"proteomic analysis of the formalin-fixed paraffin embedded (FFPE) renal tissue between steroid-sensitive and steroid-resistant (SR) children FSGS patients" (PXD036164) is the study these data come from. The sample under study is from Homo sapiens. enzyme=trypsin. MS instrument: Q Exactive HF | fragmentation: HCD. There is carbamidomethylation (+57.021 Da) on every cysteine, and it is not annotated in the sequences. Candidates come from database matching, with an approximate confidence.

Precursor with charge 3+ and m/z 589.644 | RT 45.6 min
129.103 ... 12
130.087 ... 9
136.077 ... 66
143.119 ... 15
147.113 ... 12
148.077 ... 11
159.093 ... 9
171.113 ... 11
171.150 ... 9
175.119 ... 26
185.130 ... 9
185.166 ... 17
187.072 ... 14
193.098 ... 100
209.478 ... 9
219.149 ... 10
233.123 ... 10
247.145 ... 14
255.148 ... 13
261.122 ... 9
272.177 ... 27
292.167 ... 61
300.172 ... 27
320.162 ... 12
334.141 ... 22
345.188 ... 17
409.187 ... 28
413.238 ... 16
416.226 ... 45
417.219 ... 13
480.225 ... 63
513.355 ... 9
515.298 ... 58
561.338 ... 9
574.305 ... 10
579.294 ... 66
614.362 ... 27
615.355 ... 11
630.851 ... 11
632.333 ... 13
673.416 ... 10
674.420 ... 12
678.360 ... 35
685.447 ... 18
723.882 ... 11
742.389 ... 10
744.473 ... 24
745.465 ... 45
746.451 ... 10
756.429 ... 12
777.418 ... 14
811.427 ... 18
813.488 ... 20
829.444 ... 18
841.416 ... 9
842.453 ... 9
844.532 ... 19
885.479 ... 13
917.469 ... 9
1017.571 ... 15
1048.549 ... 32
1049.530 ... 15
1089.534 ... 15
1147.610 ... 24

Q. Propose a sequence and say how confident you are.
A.
#1 IGIELTDSPYVVASM[Oxidation]R - 99%

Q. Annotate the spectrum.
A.
| m/z | ion |
|---|---|
| 579.29 | y5 |
| 136.08 | Y immonium |
| 480.23 | y4 |
| 416.23 | y4-CH4SO |
| 678.36 | y6 |
| 409.19 | y3 |
| 614.36 | y6-CH4SO |
| 175.12 | y1 |
| 829.44 | b8 |
| 811.43 | b8-H2O |
| 345.19 | y3-CH4SO |
| 413.24 | b4 |
| 143.12 | a2 |
| 1089.53 | b10 |
| 171.11 | b2 |
| 742.39 | b7 |
| 841.42 | y7 |

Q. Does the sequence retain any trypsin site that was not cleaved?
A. No missed sites.

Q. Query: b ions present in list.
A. b2, b4, b7, b8 and b10.